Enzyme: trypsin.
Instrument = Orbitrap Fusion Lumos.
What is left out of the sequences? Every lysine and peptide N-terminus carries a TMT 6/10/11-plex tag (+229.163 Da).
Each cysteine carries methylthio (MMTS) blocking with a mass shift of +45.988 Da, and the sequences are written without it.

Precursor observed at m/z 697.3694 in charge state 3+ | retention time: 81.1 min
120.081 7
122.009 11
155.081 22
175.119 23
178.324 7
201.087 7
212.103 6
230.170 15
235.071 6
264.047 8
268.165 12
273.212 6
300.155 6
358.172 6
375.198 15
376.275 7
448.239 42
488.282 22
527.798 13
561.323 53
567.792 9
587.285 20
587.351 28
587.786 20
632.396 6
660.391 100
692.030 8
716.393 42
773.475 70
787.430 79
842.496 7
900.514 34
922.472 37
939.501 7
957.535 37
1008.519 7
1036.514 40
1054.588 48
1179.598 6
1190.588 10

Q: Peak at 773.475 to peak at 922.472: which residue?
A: The residue mass of cysteine (C) with methylthio (MMTS) blocking is 148.997, which matches the gap of 148.997.

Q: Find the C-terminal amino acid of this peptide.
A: The residue is arginine (R).

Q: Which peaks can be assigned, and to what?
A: 175.12 y1 +R, 375.20 y3 +AE, 488.28 y4 +I, 587.35 y5 +V, 716.39 y6 +E, 787.43 y7 +A, 900.51 y8 +L, 957.54 y9 +G, 1054.59 y10 +P, 527.80 y10++, 448.24 b1 +W[+31.9898], 561.32 b2 +L, 660.39 b3 +V, 773.48 b4 +L, 922.47 b5 +C, 1036.51 b6 +N, 1190.59 b8 +PG, 358.17 y3-NH3, 632.40 a3, 1008.52 a6, 155.08 internal-PG, 201.09 internal-AE, 212.10 internal-NP, 264.05 internal-CN, 268.17 internal-PGL, 300.16 internal-AEV, 230.17 tag ion

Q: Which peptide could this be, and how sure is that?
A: {"W[+31.9898]LVLCNPGLAEVIAER": "fairly confident"}